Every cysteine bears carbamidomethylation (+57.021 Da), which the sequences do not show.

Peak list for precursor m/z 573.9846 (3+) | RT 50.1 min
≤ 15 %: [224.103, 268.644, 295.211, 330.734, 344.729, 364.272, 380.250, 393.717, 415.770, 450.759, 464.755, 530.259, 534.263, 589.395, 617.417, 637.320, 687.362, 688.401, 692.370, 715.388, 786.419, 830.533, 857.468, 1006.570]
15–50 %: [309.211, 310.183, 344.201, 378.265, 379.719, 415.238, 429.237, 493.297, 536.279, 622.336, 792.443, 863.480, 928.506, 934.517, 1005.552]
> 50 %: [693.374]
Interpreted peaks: y4 378.265, y5 493.297, y6 622.336, y7 693.374, y8 792.443, y9 863.480, y10 934.517, y11 1005.552, b6 715.388, b7^2 393.717, b8 857.468, b8^2 429.237, b9 928.506, b9^2 464.755, b3-H3PO4 364.272, b6-H3PO4 617.417, b6-H3PO4^2 309.211, b7-H3PO4^2 344.729, b8-H3PO4^2 380.250, b9-H3PO4 830.533, b9-H3PO4^2 415.770
Proposed peptide: R[Label:13C(6)]K[Label:2H(4)]S[Phospho]PGVAAAVAEDGGLK[Label:2H(4)]
Est. probability: 99%
Modifications: a heavy SILAC label on R1, a SILAC label on K2, phosphorylation on S3 and a SILAC label on K17 | Chemical formula: C63[13C]6H113[2H]8N22O26P | Calculated monoisotopic mass: 1718.9263 Da | Mass error: +3.3 ppm | Intensity explained: 61% | Measured neutral mass: 1718.932 Da | Stretches of unproven order: R1-V6, G14-K17

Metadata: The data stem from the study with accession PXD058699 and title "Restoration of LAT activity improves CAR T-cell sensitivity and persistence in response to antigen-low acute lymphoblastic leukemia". The analysed material came from Homo sapiens. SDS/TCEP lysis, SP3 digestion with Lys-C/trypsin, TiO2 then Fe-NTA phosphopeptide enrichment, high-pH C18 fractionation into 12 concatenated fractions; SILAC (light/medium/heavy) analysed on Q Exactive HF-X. Protease for the digest: trypsin. The fragmentation method was HCD, and the measurements were made on Q Exactive HF-X.